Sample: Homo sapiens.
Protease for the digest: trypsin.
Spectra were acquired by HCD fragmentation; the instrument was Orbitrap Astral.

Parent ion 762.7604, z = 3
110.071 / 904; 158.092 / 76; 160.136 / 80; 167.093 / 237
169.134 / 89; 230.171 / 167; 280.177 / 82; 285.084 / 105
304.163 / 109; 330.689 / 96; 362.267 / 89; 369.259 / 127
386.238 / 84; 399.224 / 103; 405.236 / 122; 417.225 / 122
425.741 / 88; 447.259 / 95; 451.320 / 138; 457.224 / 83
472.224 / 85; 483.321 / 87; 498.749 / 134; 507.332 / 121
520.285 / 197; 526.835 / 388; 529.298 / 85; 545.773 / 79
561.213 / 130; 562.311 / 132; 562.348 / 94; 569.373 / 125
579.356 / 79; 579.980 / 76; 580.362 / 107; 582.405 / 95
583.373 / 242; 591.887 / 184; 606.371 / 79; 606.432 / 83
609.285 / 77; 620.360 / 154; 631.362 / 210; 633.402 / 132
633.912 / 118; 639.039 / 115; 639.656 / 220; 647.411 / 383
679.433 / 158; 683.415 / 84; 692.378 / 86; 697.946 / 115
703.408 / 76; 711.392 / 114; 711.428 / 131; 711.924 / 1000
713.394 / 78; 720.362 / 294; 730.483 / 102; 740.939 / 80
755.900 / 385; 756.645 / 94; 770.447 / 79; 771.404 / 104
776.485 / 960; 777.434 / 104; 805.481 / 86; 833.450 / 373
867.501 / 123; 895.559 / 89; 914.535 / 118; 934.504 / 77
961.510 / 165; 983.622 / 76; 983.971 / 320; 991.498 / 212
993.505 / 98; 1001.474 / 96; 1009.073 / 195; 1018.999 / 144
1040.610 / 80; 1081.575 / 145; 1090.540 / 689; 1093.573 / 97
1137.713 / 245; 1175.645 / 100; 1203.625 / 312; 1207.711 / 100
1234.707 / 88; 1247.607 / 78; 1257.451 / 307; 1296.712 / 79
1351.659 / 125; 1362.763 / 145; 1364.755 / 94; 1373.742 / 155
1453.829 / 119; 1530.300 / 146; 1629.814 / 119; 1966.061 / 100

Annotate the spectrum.
451.320: y1 +K(tmtpro), 580.362: y2 +E, 679.433: y3 +V, 776.485: y4 +P, 1453.829: y10, 720.362: b3 +(tmtpro)-WDN, 833.450: b4 +I, 961.510: b5 +Q, 1090.540: b6 +E, 1203.625: b7 +L, 1373.742: b9 +LG, 755.900: b10(2+) +H, 562.348: y2-H2O, 692.378: a3, 110.071: imm H

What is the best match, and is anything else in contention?
1. (tmtpro)-WDNIQELLGHPVEK(tmtpro) [99%]

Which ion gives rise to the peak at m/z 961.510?
The ion observed at m/z 961.510 is b5. It represents the first 5 residues (WDNIQ), charge 1+.

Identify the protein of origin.
Phagosome assembly factor 1 (PHAF1, Q9BSU1), residues 351 to 364.

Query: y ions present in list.
y1, y2, y3, y4 and y10.

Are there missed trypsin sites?
Count: 0.